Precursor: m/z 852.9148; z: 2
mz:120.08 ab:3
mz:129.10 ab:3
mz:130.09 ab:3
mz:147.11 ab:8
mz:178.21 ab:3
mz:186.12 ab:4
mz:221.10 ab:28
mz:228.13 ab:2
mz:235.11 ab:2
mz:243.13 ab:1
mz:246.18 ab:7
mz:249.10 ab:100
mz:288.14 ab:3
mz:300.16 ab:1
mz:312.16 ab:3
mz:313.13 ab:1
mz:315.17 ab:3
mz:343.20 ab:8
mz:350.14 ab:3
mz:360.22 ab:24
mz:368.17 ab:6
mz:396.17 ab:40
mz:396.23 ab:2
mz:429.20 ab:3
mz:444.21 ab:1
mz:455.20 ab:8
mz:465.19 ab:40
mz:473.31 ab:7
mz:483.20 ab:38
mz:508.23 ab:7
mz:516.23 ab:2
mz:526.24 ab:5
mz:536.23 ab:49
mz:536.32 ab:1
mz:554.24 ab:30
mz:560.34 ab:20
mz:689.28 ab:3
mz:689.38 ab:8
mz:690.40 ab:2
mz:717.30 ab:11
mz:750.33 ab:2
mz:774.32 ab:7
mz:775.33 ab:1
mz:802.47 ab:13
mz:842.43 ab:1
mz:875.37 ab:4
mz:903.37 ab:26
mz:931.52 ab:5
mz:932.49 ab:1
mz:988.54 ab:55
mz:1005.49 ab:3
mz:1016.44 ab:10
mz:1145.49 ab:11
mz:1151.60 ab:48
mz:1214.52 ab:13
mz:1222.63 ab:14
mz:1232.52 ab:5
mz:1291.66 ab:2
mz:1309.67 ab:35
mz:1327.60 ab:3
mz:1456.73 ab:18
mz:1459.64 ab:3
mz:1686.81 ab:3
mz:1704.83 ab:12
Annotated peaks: 147.11: y1 | 246.18: y2 | 360.22: y3 | 473.31: y4 | 560.34: y5 | 689.38: y6 | 802.47: y7 | 931.52: y8 | 988.54: y9 | 1151.60: y10 | 1222.63: y11 | 1309.67: y12 | 1456.73: y13 | 249.10: b2 | 396.17: b3 | 483.20: b4 | 554.24: b5 | 717.30: b6 | 774.32: b7 | 903.37: b8 | 1016.44: b9 | 1145.49: b10 | 1232.52: b11 | 1459.64: b13 | 129.10: y1-H2O | 130.09: y1-NH3 | 343.20: y3-NH3 | 1291.66: y12-H2O | 465.19: b4-H2O | 536.23: b5-H2O | 1214.52: b11-H2O | 1327.60: b12-H2O | 221.10: a2 | 368.17: a3 | 455.20: a4 | 526.24: a5 | 875.37: a8 | 1704.83: precursor | 228.13: internal IN | 235.11: internal FS | 243.13: internal EI | 300.16: internal GEI | 315.17: internal SIN | 350.14: internal YGE | 429.20: internal GEIE | 444.21: internal ESIN | 120.08: Imm-F
Sequence: (-18.01)-EHFSAYGEIESINVK
Conf.: favoured, 75%
Neutral mass: 1703.815 Da

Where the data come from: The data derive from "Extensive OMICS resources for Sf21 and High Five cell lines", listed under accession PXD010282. The study's record names Spodoptera frugiperda and Trichoplusia ni. Conditions of this sample: strain: High Five; material: cells; extract: tryptic peptides, high pH reversed-phase prefractionated; method: MaxQuant Andromeda peak list, HCD FTMS. Enzyme: trypsin. Processing: isotope clusters collapsed and converted to charge 1; other peaks left as measured.